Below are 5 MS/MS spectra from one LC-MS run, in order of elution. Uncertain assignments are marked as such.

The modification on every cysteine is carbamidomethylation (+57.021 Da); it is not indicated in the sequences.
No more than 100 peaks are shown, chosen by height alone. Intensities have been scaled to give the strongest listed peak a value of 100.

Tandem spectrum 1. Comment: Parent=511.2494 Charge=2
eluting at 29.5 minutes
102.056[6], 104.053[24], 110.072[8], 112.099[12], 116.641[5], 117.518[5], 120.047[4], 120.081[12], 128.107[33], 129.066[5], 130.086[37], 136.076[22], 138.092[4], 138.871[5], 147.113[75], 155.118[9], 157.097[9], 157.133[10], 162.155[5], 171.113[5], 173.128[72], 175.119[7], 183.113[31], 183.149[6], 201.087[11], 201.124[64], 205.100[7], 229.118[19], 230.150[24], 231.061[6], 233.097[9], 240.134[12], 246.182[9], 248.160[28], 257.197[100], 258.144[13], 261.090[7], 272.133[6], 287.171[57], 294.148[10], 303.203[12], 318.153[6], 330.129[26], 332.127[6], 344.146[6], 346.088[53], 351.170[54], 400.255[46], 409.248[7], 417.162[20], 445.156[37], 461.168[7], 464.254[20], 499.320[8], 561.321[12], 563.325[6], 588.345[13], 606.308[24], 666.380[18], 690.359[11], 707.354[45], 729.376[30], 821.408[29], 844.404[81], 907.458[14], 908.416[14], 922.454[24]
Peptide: LDDDVIGM[+15.9949]K
How sure: 0.50
Runners-up: IDDDVIGM[+15.9949]K (0.50)
These differ only by I and L, which have the same mass.
Peak assignments, assuming the first:
imm M 104.05
y(1)-NH3 130.09
y(1) 147.11
a(2) 201.12
b(2) 229.12
y(2)-CH4SO 230.15
y(3)-CH4SO 287.17
y(2) 294.15
int. DDV 330.13
b(3) 344.15
int. DDD 346.09
y(3) 351.17
y(4)-CH4SO 400.26
int. DDDV 445.16
y(4) 464.25
y(5) 563.33
y(7)-CH4SO 729.38
y(8)-CH4SO 844.40

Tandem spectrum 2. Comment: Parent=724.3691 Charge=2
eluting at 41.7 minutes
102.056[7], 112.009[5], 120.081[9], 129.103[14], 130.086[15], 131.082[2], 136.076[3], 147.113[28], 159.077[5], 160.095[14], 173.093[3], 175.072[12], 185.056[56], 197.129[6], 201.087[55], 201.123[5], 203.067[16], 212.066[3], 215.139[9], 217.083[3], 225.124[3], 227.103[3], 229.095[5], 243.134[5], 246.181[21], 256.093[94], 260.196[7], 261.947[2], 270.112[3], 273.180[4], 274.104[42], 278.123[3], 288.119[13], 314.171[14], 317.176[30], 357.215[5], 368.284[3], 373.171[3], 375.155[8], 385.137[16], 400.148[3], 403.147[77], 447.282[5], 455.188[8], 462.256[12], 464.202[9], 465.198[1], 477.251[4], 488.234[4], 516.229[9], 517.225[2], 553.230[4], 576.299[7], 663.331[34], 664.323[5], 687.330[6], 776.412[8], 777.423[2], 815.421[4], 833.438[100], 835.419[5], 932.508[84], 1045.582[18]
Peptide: DSAEIVGLSNSEVK
How sure: 0.99
Runners-up: nothing close
Theoretical neutral mass: 1446.7202 Da | Precursor error: +2.4 ppm
Peak assignments:
imm E 102.06
y(1)-H2O 129.10
y(1)-NH3 130.09
int. SA-CO 131.08
y(1) 147.11
int. SA 159.08
int. AE-CO 173.09
a(2) 175.07
b(2)-H2O 185.06
int. AE 201.09
int. LS 201.12
b(2) 203.07
int. EI-CO 215.14
int. SE 217.08
int. EI-H2O 225.12
int. EI 243.13
y(2) 246.18
b(3)-H2O 256.09
b(3) 274.10
int. SAE 288.12
int. AEI 314.17
y(3)-H2O 357.22
b(4)-H2O 385.14
b(4) 403.15
y(4) 462.26
a(5) 488.23
b(5) 516.23
y(5) 576.30
y(6) 663.33
y(7) 776.41
y(8)-H2O 815.42
y(8) 833.44
y(9) 932.51
y(10) 1045.58

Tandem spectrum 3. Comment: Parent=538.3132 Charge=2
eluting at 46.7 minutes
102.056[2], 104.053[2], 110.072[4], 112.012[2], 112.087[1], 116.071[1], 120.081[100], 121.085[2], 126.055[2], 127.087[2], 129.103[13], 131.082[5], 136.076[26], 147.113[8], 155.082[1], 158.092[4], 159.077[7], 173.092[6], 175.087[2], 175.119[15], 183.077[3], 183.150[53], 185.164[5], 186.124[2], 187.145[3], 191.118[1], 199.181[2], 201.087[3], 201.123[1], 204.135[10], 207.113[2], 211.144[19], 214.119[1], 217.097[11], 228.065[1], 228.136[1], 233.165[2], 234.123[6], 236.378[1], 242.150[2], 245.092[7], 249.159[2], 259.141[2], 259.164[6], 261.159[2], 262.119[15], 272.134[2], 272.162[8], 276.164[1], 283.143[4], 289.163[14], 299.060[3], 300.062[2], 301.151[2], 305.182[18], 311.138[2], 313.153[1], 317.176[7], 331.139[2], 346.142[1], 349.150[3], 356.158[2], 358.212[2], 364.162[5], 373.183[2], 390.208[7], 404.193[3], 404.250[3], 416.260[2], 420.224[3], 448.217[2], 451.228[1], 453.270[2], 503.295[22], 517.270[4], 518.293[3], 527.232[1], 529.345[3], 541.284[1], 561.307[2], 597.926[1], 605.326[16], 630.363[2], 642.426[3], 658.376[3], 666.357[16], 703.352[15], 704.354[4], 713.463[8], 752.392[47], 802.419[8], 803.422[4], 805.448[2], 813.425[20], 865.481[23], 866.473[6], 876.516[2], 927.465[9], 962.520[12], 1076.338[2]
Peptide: IPLFSNVTGK
How sure: 0.80
Runners-up: IPIFSNVTGK (0.15)
These differ only by I and L, which have the same mass.
Peak assignments, assuming the first:
imm F 120.08
imm F iso1 121.09
y(1)-H2O 129.10
int. TG-CO 131.08
y(1) 147.11
int. TG 159.08
a(2) 183.15
y(2)-H2O 186.12
int. VT 201.12
y(2) 204.14
b(2) 211.14
int. NV 214.12
int. LF-CO 233.17
int. LF 261.16
int. SNV 301.15
y(3) 305.18
int. FSN-H2O 331.14
int. FSN 349.15
int. PLF 358.21
y(4) 404.25
int. FSNV 448.22
y(5) 518.29
y(6) 605.33
y(7) 752.39
y(8) 865.48
y(9) 962.52

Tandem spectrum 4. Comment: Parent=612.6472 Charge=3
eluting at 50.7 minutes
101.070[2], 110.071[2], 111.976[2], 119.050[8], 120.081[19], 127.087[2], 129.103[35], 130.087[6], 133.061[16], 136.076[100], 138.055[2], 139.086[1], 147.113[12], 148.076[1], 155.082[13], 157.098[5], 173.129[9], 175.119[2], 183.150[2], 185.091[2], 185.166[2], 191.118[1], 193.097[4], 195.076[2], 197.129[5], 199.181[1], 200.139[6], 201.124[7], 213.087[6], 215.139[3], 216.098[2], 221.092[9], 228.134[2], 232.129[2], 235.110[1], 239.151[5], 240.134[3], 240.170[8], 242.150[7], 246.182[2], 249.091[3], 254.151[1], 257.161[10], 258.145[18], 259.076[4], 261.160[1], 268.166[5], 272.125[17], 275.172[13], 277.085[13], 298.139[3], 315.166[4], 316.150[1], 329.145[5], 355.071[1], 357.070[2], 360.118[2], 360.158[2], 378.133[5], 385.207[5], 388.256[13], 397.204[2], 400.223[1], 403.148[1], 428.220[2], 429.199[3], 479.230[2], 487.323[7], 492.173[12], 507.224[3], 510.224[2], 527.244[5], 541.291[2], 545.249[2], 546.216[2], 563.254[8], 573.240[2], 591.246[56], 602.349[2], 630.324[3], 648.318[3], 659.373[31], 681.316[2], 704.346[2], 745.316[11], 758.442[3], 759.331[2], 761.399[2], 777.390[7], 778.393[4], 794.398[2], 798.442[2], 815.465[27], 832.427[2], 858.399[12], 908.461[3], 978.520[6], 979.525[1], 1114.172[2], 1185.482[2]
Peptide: M[+15.9949]ETNVPGIYGVGDVIQK
How sure: 0.99
Runners-up: nothing close
Theoretical neutral mass: 1834.9135 Da | Precursor error: +3.4 ppm
Peak assignments:
imm Q 101.07
int. PG-CO 127.09
y(1)-H2O 129.10
y(1)-NH3 130.09
imm Y 136.08
y(1) 147.11
int. PG 155.08
int. GV 157.10
int. YG-CO 193.10
int. VP 197.13
b(2)-CH4SO 213.09
int. TN 216.10
int. YG 221.09
int. IQ 242.15
a(2) 249.09
int. VPG 254.15
y(2)-H2O 257.16
y(2)-NH3 258.15
b(2)-H2O 259.08
int. PGI 268.17
int. VGD 272.13
y(2) 275.17
b(2) 277.09
int. TNV 315.17
int. GVGD 329.15
b(3)-H2O 360.12
b(3) 378.13
int. GDVI 385.21
y(3) 388.26
y(4) 487.32
b(4) 492.17
b(5)-CH4SO 527.24
a(5) 563.25
b(5)-H2O 573.24
b(5) 591.25
y(5) 602.35
y(6) 659.37
b(7)-CH4SO 681.32
b(7) 745.32
y(7) 758.44
y(8)-NH3 798.44
y(8) 815.47
b(8) 858.40
y(9) 978.52
y(9) iso1 979.53

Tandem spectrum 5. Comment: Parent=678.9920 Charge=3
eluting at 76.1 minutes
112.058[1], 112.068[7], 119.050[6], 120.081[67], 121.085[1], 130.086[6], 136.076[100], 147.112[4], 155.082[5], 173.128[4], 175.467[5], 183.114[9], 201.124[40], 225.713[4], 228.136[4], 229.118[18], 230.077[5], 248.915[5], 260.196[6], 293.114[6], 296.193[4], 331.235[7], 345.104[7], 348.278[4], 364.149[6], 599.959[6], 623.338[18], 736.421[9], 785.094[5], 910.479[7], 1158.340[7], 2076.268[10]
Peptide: DLINDDEFYSSLYEAIK
How sure: 0.90
Runners-up: nothing close
Theoretical neutral mass: 2033.9470 Da | Precursor error: +3.5 ppm
Peak assignments:
imm F 120.08
imm F iso1 121.09
y(1)-NH3 130.09
imm Y 136.08
y(1) 147.11
a(2) 201.12
int. IN 228.14
b(2) 229.12
int. ND 230.08
y(2) 260.20
int. YE 293.11
y(3) 331.24
int. NDD 345.10
int. YEA 364.15
y(5) 623.34
y(6) 736.42
y(8) 910.48

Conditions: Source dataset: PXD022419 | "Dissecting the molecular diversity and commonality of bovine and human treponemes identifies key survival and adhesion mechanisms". Experimental condition: organism: Treponema pedis; material: cell pellet. The proteins had been digested by trypsin. These spectra were measured on Q Exactive.